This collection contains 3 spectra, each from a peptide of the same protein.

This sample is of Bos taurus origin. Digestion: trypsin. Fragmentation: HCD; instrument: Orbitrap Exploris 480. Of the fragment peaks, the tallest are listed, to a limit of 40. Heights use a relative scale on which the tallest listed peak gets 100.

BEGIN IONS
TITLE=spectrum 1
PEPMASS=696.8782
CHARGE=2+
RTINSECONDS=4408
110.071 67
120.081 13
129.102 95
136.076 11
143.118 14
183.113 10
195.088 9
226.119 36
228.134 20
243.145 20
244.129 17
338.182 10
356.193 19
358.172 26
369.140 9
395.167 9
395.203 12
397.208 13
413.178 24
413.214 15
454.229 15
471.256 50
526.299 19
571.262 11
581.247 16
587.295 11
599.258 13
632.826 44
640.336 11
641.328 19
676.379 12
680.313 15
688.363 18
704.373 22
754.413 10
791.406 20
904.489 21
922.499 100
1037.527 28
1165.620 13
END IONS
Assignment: INKDPALDLGHSL
Chance of being right: 99%
Also possible: nothing close
Ions assigned: 356.193 = y3, 413.214 = y4, 526.299 = y5, 641.328 = y6, 754.413 = y7, 922.499 = y9, 1037.527 = y10, 1165.620 = y11, 640.336 = y12^2, 228.134 = b2, 471.256 = b4, 338.182 = y3-H2O, 395.203 = y4-H2O, 904.489 = y9-H2O, 454.229 = b4-NH3, 688.363 = prec-NH3^2, 195.088 = internal GH, 243.145 = internal NK, 244.129 = internal KD, 358.172 = internal NKD, 397.208 = internal DPAL, 110.071 = imm. H

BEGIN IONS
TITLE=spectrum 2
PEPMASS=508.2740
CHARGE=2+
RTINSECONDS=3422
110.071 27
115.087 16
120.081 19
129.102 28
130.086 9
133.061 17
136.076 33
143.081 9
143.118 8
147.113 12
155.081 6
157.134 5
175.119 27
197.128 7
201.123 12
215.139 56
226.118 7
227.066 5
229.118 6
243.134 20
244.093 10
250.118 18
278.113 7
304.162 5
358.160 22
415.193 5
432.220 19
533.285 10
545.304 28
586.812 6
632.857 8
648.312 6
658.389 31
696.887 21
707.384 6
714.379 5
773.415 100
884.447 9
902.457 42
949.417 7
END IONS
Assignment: LEDLIQER
Chance of being right: 99%
Also possible: nothing close
Ions assigned: 175.119 = y1, 304.162 = y2, 432.220 = y3, 545.304 = y4, 658.389 = y5, 773.415 = y6, 902.457 = y7, 243.134 = b2, 358.160 = b3, 415.193 = y3-NH3, 884.447 = y7-H2O, 215.139 = a2, 201.123 = internal DL-CO, 229.118 = internal DL

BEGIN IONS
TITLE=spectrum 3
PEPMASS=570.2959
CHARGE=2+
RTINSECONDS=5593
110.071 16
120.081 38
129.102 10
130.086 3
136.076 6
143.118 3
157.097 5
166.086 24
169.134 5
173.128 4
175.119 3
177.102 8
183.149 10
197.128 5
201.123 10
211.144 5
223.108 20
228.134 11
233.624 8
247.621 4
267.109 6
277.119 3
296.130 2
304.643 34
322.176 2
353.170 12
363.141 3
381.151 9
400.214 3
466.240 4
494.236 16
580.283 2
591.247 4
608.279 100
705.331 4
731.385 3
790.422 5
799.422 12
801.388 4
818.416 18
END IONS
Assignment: HENINPLVGF
Chance of being right: 99%
Also possible: nothing close
Ions assigned: 166.086 = y1, 223.108 = y2, 322.176 = y3, 267.109 = b2, 381.151 = b3, 494.236 = b4, 608.279 = b5, 304.643 = b5^2, 705.331 = b6, 353.170 = b6^2, 818.416 = b7, 363.141 = b3-H2O, 591.247 = b5-NH3, 296.130 = b5-NH3^2, 801.388 = b7-NH3, 466.240 = a4, 580.283 = a5, 790.422 = a7, 129.102 = internal VG-CO, 157.097 = internal VG, 183.149 = internal PL-CO, 211.144 = internal PL, 228.134 = internal NI, 110.071 = imm. H, 120.081 = imm. F

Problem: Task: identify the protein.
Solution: Retinal guanylyl cyclase 2 (GUCY2F, O02740).

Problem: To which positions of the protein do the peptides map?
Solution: INKDPALDLGHSL (83-95), HENINPLVGF (603-612), LEDLIQER (835-842).

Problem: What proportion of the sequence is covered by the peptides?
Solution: The protein has 1103 residues and they cover 31 of them (3%).